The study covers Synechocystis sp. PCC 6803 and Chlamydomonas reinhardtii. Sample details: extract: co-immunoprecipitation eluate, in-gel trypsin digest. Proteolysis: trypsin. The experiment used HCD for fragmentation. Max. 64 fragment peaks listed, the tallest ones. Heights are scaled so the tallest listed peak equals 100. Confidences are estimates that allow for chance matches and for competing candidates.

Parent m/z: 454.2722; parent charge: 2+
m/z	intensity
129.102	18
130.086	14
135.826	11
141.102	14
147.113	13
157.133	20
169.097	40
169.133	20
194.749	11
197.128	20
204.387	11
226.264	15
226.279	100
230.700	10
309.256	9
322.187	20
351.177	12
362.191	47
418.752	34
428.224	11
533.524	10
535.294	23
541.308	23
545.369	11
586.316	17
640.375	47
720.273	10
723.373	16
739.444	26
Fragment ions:
m/z 147.113: y1+
m/z 428.224: y4+
m/z 541.308: y5+
m/z 640.375: y6+
m/z 739.444: y7+
m/z 418.752: y8++
m/z 169.097: b2+
m/z 129.102: y1-H2O+
m/z 130.086: y1-NH3+
m/z 141.102: a2+
Candidates: {"APVVISHGK": 0.99}
Share of listed intensity explained: 38%; Bond coverage: 6 of 8; Protein: acetylornithine transaminase (ARG9, A8J933); Taxon: Chlamydomonas reinhardtii; Residues whose order the peaks leave open: S6-G8